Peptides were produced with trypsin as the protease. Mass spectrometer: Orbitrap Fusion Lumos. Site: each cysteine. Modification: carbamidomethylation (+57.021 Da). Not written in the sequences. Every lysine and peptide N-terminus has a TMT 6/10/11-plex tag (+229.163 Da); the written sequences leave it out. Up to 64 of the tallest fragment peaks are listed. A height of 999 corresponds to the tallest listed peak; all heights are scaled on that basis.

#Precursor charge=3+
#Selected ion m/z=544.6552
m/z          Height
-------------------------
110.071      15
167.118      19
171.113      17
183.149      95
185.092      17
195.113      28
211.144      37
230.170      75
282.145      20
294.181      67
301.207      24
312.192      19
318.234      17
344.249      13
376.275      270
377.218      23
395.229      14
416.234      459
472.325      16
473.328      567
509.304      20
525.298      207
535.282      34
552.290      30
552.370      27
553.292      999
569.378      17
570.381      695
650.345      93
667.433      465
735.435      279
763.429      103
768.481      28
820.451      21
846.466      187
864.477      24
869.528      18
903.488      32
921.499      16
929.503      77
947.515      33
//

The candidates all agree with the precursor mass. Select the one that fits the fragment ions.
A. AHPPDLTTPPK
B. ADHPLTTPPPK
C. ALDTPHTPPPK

B, ADHPLTTPPPK. Ion matches (b and y): 4 for A, 12 for B and 7 for C.

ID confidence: 0.99
Ion assignments: 553.292 b3, 570.381 y3, 473.328 y2, 667.433 y4, 416.234 b2, 735.435 a5, 376.275 y1, 525.298 a3, 846.466 b6-H2O, 763.429 b5, 183.149 internal PL-CO, 650.345 b4, 230.170 whole tag, 294.181 internal PLT-H2O, 211.144 internal PL, 535.282 b3-H2O, 947.515 b7-H2O, 768.481 y5, 195.113 internal PP, 552.370 y3-H2O, 301.207 b1, 864.477 b6, 312.192 internal PLT, 167.118 internal PP-CO, 869.528 y6, 110.071 H immonium